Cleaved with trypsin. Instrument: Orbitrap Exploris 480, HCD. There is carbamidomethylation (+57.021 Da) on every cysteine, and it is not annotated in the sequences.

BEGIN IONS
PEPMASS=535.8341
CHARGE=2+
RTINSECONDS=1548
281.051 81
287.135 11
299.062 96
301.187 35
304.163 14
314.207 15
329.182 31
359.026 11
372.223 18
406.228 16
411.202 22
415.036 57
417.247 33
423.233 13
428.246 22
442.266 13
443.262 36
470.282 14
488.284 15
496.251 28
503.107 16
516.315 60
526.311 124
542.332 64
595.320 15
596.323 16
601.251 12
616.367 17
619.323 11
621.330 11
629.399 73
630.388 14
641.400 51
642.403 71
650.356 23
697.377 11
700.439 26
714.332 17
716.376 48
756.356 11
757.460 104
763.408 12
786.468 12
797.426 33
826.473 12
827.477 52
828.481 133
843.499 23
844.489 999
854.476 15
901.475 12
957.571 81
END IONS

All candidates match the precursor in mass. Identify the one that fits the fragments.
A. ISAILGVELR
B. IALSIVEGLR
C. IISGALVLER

Which one? C, IISGALVLER. Matched b and y fragment ions: 3 for A, 1 for B and 10 for C.

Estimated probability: 99%
Peak assignments:
  287.135 y2-NH3
  304.163 y2
  314.207 b3
  329.182 internal ISGA
  417.247 y3
  442.266 b5
  470.282 y9-H2O^2
  516.315 y4
  629.399 y5
  700.439 y6
  757.460 y7
  826.473 y8-H2O
  827.477 y8-NH3
  844.489 y8
  957.571 y9
Further peaks fit a co-eluting peptide: HTSGIVCMPMLAER/3 at m/z 534.59, with y4 488.284, b5 496.251, b6 595.320, y5 619.323, y6 716.376